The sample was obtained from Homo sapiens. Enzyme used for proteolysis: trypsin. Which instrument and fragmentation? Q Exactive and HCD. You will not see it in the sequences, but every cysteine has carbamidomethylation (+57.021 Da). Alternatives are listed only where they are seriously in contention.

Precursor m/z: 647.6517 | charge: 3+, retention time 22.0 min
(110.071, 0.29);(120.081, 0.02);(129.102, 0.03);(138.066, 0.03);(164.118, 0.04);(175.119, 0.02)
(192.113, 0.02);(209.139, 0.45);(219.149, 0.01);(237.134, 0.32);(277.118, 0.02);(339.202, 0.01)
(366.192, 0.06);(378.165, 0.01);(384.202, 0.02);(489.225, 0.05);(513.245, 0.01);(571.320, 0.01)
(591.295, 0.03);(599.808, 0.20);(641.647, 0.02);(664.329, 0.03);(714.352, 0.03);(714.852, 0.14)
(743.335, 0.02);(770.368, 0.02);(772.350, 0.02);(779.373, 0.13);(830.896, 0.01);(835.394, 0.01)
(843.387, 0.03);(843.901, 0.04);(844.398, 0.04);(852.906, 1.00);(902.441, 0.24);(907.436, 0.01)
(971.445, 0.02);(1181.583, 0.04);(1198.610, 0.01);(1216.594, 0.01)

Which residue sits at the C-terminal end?
Residue: arginine (R).

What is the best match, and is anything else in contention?
1. HVFETEPLQASGRPCGR	near certain

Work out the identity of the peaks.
[(110.071, "imm H"), (120.081, "imm F"), (175.119, "y1"), (209.139, "a2"), (237.134, "b2"), (277.118, "int. FE"), (339.202, "int. PLQ"), (366.192, "b3-H2O"), (378.165, "int. FET"), (384.202, "b3"), (489.225, "y4"), (513.245, "b4"), (591.295, "y11-NH3 2+"), (599.808, "y11 2+"), (641.647, "prec-H2O 3+"), (664.329, "y12 2+"), (714.852, "y13 2+"), (743.335, "b6"), (770.368, "y14-H2O 2+"), (772.350, "y7-NH3"), (779.373, "y14 2+"), (843.387, "y8-NH3"), (843.901, "y15-H2O 2+"), (844.398, "y15-NH3 2+"), (852.906, "y15 2+"), (902.441, "y16 2+"), (971.445, "y9-NH3"), (1181.583, "y11-NH3"), (1198.610, "y11")]

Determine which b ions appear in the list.
b2, b3, b4 and b6.

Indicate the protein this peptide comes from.
Xin actin-binding repeat-containing protein 1 (XIRP1, Q702N8), residues 661 to 677.

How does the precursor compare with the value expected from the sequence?
Against the calculated m/z of 647.6514, the error is +0.5 ppm.